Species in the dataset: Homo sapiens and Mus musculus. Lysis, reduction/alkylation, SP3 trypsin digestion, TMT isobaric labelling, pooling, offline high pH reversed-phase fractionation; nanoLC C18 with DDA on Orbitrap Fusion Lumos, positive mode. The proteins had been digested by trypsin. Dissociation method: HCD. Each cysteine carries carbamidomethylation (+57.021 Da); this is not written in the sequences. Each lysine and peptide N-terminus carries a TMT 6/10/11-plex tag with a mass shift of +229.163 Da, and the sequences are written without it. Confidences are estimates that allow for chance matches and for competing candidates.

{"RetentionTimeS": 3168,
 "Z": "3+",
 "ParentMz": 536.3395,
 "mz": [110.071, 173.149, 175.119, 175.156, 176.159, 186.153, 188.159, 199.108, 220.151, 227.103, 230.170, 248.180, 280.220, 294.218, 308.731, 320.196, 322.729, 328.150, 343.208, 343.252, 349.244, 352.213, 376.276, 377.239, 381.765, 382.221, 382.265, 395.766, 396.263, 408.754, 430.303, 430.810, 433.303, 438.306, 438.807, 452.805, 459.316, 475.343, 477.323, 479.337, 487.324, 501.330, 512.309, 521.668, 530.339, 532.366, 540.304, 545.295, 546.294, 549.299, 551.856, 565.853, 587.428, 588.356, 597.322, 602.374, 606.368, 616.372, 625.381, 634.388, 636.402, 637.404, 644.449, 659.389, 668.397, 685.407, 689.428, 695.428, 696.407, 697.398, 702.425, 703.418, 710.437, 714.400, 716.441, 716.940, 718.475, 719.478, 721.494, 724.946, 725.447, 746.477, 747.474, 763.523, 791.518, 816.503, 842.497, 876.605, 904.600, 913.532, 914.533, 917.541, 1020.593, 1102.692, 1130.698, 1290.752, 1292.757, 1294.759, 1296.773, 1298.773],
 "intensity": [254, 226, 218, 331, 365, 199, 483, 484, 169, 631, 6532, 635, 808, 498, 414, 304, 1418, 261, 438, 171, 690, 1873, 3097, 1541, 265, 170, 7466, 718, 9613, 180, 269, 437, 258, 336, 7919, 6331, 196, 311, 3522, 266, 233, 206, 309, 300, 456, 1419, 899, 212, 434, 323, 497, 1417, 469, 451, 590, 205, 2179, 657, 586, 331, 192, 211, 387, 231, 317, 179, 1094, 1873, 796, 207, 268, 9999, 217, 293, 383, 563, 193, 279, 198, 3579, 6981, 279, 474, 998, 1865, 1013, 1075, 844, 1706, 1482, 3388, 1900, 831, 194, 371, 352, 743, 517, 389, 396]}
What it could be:
1. KGFLPETK - 0.90
PTMs: only the fixed ones | Elemental formula: C67[13C]12H130N13[15N]3O18 | Precursor error: -6.0 ppm | Matched intensity: 49% | Measured neutral mass: 1605.997 Da
Peak identities: PE-CO internal = 199.108, PE internal = 227.103, whole tag = 230.170, b1++ = 294.218, b2++ = 322.729, PET internal = 328.150, y4-H2O++ = 343.208, y4++ = 352.213, y1 = 376.276, b3++ = 396.263, y5++ = 408.754, b4++ = 452.805, y2-H2O = 459.316, y2 = 477.323, b5++ = 501.330, parent-H2O+++ = 530.339, b6++ = 565.853, b1 = 587.428, y3-H2O = 588.356, y3 = 606.368, b7++ = 616.372, b2 = 644.449, y4-H2O = 685.407, y4 = 703.418, a3 = 763.523, b3 = 791.518, y5 = 816.503, a4 = 876.605, b4 = 904.600, y7 = 1020.593, b6 = 1130.698